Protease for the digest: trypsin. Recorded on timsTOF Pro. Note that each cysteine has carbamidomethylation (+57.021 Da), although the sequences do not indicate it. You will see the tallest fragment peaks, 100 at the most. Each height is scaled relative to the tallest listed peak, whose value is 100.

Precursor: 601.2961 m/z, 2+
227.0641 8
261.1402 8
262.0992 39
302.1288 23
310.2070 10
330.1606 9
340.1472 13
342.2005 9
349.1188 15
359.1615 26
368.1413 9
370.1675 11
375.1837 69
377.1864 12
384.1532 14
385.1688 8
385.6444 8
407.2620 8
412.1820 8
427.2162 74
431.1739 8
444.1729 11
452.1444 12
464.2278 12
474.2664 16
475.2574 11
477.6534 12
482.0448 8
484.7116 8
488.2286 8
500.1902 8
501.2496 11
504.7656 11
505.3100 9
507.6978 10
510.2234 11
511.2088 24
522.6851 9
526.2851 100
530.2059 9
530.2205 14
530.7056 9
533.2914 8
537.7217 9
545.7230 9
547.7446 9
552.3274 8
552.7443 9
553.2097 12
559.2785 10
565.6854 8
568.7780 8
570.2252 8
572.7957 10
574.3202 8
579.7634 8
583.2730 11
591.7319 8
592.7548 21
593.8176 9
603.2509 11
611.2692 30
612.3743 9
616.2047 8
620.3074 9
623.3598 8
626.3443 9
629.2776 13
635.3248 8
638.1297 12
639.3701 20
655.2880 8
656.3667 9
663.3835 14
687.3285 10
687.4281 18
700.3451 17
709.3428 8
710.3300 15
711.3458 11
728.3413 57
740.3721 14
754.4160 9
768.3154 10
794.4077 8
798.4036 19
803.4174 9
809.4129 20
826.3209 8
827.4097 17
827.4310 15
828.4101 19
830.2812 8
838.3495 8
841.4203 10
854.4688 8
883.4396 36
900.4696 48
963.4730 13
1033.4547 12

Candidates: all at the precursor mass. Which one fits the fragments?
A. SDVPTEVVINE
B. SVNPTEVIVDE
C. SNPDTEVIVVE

A
Matched b and y ion counts: 8 for A, 0 for B and 0 for C.

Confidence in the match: confident, 99%
Identified fragments: y2+ (262.10); y3+ (375.18); y7+ (803.42); y8+ (900.47); b3+ (302.13); b6+ (629.28); b7+ (728.34); b8+ (827.41); y8-NH3+ (883.44); b6-H2O+ (611.27); b7-H2O+ (710.33); b8-H2O+ (809.41); a7+ (700.35); int. VPTE (427.22); int. PTEVV (526.29); int. PTEVVI (639.37)